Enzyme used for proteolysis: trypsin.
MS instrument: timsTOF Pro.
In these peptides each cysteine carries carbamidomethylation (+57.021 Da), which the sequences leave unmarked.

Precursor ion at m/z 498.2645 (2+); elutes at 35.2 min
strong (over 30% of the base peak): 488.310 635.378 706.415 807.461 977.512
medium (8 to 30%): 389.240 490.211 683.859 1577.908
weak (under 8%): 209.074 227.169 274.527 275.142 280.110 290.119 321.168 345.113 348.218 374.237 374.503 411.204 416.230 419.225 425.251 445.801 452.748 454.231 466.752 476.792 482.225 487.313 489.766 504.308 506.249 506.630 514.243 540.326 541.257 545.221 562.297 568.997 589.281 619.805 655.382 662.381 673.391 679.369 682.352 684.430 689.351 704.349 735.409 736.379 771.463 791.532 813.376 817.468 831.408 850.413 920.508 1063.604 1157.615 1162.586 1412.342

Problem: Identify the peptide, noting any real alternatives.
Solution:
1. GMTAFVLEK, 0.99

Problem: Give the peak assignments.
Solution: b3 (290.119), y3 (389.240), y4 (488.310), b5-H2O (490.211), b6-H2O (589.281), y5 (635.378), y6 (706.415), y7 (807.461), b8-H2O (831.408)